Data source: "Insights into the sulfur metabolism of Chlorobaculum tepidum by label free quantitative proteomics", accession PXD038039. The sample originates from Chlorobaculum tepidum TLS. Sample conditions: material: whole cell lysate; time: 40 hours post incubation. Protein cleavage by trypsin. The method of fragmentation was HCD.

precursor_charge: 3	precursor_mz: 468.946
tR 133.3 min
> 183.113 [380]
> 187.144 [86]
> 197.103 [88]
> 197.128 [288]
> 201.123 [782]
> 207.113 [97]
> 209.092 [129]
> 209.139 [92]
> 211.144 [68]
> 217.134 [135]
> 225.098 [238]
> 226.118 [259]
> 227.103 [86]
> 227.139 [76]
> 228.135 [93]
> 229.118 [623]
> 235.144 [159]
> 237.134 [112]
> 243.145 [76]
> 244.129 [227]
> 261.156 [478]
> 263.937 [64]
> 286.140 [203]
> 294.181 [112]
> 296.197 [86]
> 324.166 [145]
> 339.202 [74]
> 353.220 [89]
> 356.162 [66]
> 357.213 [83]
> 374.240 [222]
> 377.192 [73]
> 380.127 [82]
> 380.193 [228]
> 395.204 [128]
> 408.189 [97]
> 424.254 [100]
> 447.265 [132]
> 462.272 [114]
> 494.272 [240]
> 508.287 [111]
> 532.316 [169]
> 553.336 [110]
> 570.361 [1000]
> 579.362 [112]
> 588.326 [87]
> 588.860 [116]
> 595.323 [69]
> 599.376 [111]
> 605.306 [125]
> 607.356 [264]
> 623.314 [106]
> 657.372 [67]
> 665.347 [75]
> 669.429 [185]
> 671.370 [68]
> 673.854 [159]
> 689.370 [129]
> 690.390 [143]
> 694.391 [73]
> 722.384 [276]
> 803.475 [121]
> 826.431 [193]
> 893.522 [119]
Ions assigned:
  261.156 y_2
  374.240 y_3
  570.361 y_5
  669.429 y_6
  893.522 y_8
  447.265 y_8^2
  532.316 y_10^2
  588.860 y_11^2
  229.118 b_2
  243.145 y_2-H2O
  244.129 y_2-NH3
  357.213 y_3-NH3
  553.336 y_5-NH3
  201.123 a_2
  286.140 int DLG
  296.197 int VPV
  324.166 int SHV
  395.204 int GLSH
  424.254 int PVLN
Sequence: LDLGLSHVPVLNK (prob. 99%)
Cleavages seen: 7 of 12
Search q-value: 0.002
Protein match: Glutamine synthetase (glnA, Q8KCK4)
Location: 425-437
Measured neutral mass: 1403.816 Da
Cleavage: one end was not made by the enzyme